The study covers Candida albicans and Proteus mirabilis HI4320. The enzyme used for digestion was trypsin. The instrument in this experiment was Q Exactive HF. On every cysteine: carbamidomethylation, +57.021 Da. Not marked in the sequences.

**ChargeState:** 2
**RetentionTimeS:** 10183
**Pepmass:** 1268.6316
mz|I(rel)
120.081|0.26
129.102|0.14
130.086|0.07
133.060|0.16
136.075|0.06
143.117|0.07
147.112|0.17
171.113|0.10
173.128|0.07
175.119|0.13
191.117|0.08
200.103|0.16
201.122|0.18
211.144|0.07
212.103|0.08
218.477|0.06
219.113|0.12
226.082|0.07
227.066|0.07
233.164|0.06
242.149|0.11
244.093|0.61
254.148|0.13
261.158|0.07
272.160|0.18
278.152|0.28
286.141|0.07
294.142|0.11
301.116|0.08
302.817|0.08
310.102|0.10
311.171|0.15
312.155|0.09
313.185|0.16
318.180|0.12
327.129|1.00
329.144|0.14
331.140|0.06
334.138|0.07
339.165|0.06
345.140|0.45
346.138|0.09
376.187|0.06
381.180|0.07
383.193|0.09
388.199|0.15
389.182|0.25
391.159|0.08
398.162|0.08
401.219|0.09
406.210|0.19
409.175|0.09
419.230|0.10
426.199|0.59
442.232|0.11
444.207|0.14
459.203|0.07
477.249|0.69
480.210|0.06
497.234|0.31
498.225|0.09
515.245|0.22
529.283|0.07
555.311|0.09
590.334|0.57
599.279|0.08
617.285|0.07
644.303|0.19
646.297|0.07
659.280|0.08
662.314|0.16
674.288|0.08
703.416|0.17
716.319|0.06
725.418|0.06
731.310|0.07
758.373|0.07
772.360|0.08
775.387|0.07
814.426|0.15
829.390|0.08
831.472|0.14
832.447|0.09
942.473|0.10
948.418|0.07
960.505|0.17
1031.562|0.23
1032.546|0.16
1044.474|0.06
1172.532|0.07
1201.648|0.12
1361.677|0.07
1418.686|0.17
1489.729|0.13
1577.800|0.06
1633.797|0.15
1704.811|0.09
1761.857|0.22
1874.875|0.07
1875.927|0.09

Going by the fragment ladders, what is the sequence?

The neutral mass calculated from the precursor m/z 1268.6316 and charge 2+ is 2535.249 Da.

The y series goes from the C-terminus, and its starting value is water plus a proton (19.018):
y1 147.112: +128.094 = K
y2 278.152: +131.040 = M
y3 406.210: +128.058 = Q
y4 477.249: +71.039 = A
y5 590.334: +113.085 = L/I
y6 703.416: +113.082 = L/I
y7 831.472: +128.056 = Q
y8 960.505: +129.033 = E
y9 1031.562: +71.057 = A
y11 1201.648: +170.086 = a gap that could be A + V, or G + L/I
y12 1361.677: +160.029 = C(+57.02)
y13 1418.686: +57.009 = G
y14 1489.729: +71.043 = A
y16 1633.797: +144.068 = a gap that could be G + S
y? 1761.857: +128.060 = a gap that could be Q, or A + G
From the end of the y ladder to the whole peptide (MH+): 774.40 = a gap, not read here

b series, read from the N-terminus, beginning at a proton (1.007):
b2 244.093: +243.086 = a gap that could be D + Q, or E + N, or G + W
b3 345.140: +101.047 = T
b4 444.207: +99.067 = V
b5 515.245: +71.038 = A
b6 662.314: +147.069 = F
b7 775.387: +113.073 = L/I

From these steps alone: [243.086 Da]TVAFL[128.060 Da][144.068 Da]AGC[170.086 Da]AEQLLAQMK. Leu and Ile weigh the same, so both are written L.

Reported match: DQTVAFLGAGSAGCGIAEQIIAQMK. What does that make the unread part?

243.086 = DQ (calculated 243.086)
128.060 = GA (calculated 128.059)
144.068 = GS (calculated 144.053)
170.086 = GI (calculated 170.106)
Whole peptide: calculated 2535.246 Da, measured 2535.249.

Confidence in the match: 0.99
Assignments: 120.08 Imm-F, 129.10 y1-H2O, 130.09 y1-NH3, 143.12 internal VA-CO, 147.11 y1, 171.11 internal VA, 173.13 internal TV-CO, 191.12 internal AF-CO, 200.10 internal AQ, 201.12 internal TV, 219.11 internal AF, 226.08 b2-H2O, 227.07 b2-NH3, 233.16 internal FL-CO, 242.15 internal QI, 244.09 b2, 254.15 internal TVA-H2O, 261.16 internal FL, 272.16 internal TVA, 278.15 y2, 313.19 internal IAQ, 318.18 internal VAF, 327.13 b3-H2O, 329.14 internal AEQ, 331.14 internal CGI, 345.14 b3, 388.20 y3-H2O, 389.18 y3-NH3, 406.21 y3, 419.23 internal TVAF, 426.20 b4-H2O, 442.23 internal IAEQ, 444.21 b4, 477.25 y4, 497.23 b5-H2O, 498.23 b5-NH3, 515.25 b5, 590.33 y5, 644.30 b6-H2O, 662.31 b6, 703.42 y6, 758.37 b7-NH3, 775.39 b7, 831.47 y7, 942.47 b10-H2O, 960.51 y8, 1031.56 y9, 1201.65 y11, 1361.68 y12, 1418.69 y13, 1489.73 y14, 1633.80 y16, 1704.81 y17, 1761.86 y18